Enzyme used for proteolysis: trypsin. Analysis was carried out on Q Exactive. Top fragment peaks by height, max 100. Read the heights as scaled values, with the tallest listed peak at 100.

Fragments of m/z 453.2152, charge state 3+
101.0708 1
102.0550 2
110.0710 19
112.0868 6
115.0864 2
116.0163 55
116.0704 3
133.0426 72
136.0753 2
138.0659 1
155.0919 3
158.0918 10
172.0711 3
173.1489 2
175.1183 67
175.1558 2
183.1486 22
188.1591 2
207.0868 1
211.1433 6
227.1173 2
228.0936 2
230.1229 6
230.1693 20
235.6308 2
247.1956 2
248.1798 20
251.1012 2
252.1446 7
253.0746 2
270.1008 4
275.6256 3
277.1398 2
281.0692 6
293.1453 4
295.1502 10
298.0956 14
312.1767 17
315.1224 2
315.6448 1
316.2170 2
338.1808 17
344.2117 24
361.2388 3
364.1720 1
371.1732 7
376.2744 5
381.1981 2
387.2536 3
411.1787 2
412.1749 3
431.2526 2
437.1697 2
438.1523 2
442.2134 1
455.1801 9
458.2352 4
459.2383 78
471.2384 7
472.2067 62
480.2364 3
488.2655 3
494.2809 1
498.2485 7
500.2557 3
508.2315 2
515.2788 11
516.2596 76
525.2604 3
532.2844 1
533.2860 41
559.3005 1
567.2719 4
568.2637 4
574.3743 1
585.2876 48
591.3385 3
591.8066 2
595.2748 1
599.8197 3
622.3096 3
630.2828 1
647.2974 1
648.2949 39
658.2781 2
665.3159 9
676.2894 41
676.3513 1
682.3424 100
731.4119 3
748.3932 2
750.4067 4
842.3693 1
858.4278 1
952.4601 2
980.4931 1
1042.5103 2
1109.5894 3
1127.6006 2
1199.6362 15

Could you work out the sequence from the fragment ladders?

Neutral mass 1356.624 Da (precursor m/z 453.2152, 3+).

Starting from water plus a proton (19.018), the y series reads from the C-terminus:
y1 175.1183: +156.1005 = R
y2 312.1767: +137.0584 = H
y3 472.2067: +160.0300 = C(+57.02)
y4 585.2876: +113.0809 = L/I
y5 682.3424: +97.0548 = P
y6 842.3693: +160.0269 = C(+57.02)
From the final y ion to the whole peptide (MH+): 515.26 = an unread stretch

b fragments, read from the N-terminus, starting with one proton (1.007):
b1 344.2117: +343.2044 = N with the terminal +229.16
b2 459.2383: +115.0266 = D
b3 516.2596: +57.0213 = G
b4 676.2894: +160.0298 = C(+57.02)

The peptide matched here is [TMT6plex]-NDGC[Carbamidomethyl]PLC[Carbamidomethyl]HR; its mass is calculated as 1356.623 Da. The steps do not tell L from I, so the letters chosen there are not shown by the ladders.

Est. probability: 99%
Fragment ions:
682.34  y5
459.24  b2
516.26  b3
133.04  imm. C(cam)
175.12  y1
472.21  y3
585.29  y4
676.29  b4
648.29  a4
344.21  b1
183.15  internal PL-CO
230.17  intact tag
110.07  imm. H
312.18  y2
298.10  internal C[Carbamidomethyl]H
158.09  y1-NH3
295.15  y2-NH3
455.18  y3-NH3
665.32  y5-NH3
371.17  internal C[Carbamidomethyl]PL
498.25  b3-H2O
211.14  internal PL
112.09  imm. R-NH3
293.15  y4^2+
568.26  y4-NH3
270.10  internal C[Carbamidomethyl]H-CO
488.27  a3
508.23  internal PLC[Carbamidomethyl]H
316.22  a1
228.09  y3-NH3^2+
658.28  b4-H2O
411.18  internal LC[Carbamidomethyl]H
842.37  y6
442.21  b2-NH3